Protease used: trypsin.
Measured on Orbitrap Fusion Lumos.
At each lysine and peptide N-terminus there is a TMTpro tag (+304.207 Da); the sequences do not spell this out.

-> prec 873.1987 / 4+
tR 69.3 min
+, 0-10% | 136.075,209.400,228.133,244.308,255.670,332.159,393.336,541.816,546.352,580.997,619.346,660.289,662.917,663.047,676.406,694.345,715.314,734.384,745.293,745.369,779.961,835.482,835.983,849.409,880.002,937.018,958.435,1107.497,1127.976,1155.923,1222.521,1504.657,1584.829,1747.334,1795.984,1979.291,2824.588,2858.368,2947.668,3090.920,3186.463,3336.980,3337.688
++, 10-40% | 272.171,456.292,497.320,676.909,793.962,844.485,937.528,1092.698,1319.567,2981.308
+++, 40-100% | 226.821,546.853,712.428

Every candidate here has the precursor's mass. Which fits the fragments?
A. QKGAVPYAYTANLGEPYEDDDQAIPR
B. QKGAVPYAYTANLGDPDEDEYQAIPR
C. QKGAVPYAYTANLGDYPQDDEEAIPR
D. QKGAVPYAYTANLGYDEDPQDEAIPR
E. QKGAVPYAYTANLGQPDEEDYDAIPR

E: QKGAVPYAYTANLGQPDEEDYDAIPR.

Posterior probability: 0.99
Peak assignments: b5++ at 546.85, b8++ at 712.43, y11 at 1319.57, b7++ at 676.91, y2 at 272.17, b9++ at 793.96, b4++ at 497.32, y4 at 456.29, b5 at 1092.70, b10++ at 844.49, y13 at 1504.66, y9 at 1107.50, b11++ at 880.00, y6 at 734.38, b10-H2O++ 13C at 835.98, Y immonium at 136.08, b12++ at 937.02, internal PYA at 332.16, b10-H2O++ at 835.48, y7 at 849.41, y12-H2O++ at 715.31, y11++ at 660.29, y10 at 1222.52, internal NL at 228.13